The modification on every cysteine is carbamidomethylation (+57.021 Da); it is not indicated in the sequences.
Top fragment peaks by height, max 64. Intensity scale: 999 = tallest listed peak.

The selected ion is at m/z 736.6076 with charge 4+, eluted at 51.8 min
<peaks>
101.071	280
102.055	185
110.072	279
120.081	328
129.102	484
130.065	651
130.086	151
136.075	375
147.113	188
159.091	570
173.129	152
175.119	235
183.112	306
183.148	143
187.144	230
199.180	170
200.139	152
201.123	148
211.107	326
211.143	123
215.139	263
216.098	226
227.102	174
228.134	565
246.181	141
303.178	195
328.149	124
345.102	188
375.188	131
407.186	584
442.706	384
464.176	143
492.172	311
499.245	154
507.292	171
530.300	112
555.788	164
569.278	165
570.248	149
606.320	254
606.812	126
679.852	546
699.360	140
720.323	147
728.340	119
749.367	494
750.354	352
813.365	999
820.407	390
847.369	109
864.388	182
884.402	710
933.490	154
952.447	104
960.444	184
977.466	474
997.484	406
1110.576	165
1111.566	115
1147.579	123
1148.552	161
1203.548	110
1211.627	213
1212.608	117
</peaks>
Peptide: LNTAERYEPETNQWTLIAPM(+15.99)HEQR [99%]
Intensity explained: 63%
Bonds covered: 13 of 23
From protein: Kelch-like protein 10 (KLHL10, Q6JEL2)
Species: Homo sapiens
Observed mass: 2942.401 Da
Residues the ladder does not order: L1-N2, T3-E8, P9-E10, N12-Q13, P19-M20, H21-E22
What each peak is:
175.119 y(1)
303.178 y(2)
569.278 y(4)
813.365 y(6)
407.186 y(6)²⁺
884.402 y(7)
442.706 y(7)²⁺
997.484 y(8)
499.245 y(8)²⁺
1110.576 y(9)
555.788 y(9)²⁺
1211.627 y(10)
606.320 y(10)²⁺
699.360 y(11)²⁺
820.407 y(13)²⁺
228.134 b(2)
977.466 b(8)
1203.548 b(10)
749.367 y(6)-CH4SO
375.188 y(6)-CH4SO²⁺
933.490 y(8)-CH4SO
211.107 b(2)-NH3
960.444 b(8)-NH3
200.139 a(2)
187.144 TL-CO internal
215.139 TL internal
216.098 NT internal
227.102 EP internal
328.149 PET internal
570.248 PETNQ internal
101.071 immonium Q
102.055 immonium E
110.072 immonium H
136.075 immonium Y
159.091 immonium W

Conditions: The origin of the sample is Homo sapiens. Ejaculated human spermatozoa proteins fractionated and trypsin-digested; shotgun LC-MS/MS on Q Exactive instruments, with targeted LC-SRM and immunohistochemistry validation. Conditions of this sample: material: ejaculated spermatozoa. Digestion: trypsin. Fragmentation used: HCD.